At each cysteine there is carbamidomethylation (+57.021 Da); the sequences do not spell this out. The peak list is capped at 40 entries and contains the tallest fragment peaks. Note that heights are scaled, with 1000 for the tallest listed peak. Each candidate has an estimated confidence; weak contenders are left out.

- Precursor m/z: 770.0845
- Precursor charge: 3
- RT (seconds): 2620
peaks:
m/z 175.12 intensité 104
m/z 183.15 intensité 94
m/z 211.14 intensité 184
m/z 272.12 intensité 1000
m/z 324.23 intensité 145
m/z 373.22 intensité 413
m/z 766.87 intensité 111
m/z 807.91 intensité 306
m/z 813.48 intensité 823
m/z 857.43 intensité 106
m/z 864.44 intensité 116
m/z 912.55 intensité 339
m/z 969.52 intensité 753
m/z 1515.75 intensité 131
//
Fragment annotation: 175.12 -> y1 +R; 373.22 -> y3 +PT; 857.43 -> y8; 1515.75 -> y14; 807.91 -> y15++ +V; 864.44 -> y16++ +I; 969.52 -> y18++ +PI; 272.12 -> b3 +AAE; 183.15 -> int(PI-CO); 211.14 -> int(PI); 324.23 -> int(PII)
First choice: AAEVPIIVAVNKMDKPGSDPTR, strong, 90%
Modifications: none
Calculated monoisotopic mass: 2307.2257 Da
Explained intensity: 72%
Bond coverage: 8 of 21
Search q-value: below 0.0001
Organism: Caulobacter vibrioides
Measured neutral mass: 2307.232 Da

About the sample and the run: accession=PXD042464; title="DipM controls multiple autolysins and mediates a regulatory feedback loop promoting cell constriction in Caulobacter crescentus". Taxonomy: Caulobacter vibrioides. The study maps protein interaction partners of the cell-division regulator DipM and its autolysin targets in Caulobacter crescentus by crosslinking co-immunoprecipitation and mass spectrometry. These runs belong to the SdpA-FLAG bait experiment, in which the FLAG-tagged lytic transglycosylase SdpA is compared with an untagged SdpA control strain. The sample: strain: NA1000 derivative; material: cells; extract: anti-FLAG co-immunoprecipitation after formaldehyde crosslinking. Digestion: trypsin. The instrument in this experiment was Q Exactive Plus; ions were fragmented by HCD.